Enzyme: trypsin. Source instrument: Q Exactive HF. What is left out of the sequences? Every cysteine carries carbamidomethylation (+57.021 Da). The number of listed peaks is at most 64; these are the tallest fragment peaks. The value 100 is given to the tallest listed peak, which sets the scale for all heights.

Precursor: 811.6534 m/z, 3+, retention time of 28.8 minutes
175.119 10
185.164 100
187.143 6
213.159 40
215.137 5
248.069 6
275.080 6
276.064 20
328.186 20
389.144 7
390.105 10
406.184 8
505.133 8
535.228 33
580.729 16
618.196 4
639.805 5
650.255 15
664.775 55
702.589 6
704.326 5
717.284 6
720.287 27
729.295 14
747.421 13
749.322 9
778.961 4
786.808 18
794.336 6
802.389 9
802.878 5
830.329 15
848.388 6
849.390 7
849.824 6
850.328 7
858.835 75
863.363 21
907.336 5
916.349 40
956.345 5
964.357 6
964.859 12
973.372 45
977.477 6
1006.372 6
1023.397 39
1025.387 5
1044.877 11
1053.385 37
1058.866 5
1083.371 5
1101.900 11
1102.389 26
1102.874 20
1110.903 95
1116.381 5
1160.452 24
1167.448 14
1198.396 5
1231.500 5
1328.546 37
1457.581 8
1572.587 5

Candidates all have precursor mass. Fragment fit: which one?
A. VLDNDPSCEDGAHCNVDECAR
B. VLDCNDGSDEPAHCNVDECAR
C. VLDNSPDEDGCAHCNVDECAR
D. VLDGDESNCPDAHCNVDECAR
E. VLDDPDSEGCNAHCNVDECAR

B, that is, VLDCNDGSDEPAHCNVDECAR.

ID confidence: 0.99
Explained peaks: 185.164: a2; 1110.903: y19++; 858.835: y15++; 664.775: y11++; 973.372: y17++; 213.159: b2; 916.349: y16++; 1023.397: y8; 1328.546: y11; 1053.385: y18++; 535.228: y4; 720.287: y12-H2O++; 1102.389: y19-NH3++; 1160.452: y9; 863.363: y7; 328.186: b3; 276.064: internal DC; 786.808: y13++; 580.729: y9++; 830.329: y14++; 650.255: y5; 729.295: y12++; 1167.448: y20++; 964.859: y17-NH3++; 1044.877: y18-NH3++; 1101.900: y19-H2O++; 390.105: internal DCN; 175.119: y1; 749.322: y6; 406.184: y3; 505.133: internal DCND; 1457.581: y12; 850.328: y15-NH3++; 248.069: internal DC-CO; 1006.372: y8-NH3; 717.284: b6; 964.357: y17-H2O++; 849.824: y15-H2O++; 275.080: internal CN; 702.589: y18+++; 907.336: y16-H2O++; 1231.500: y10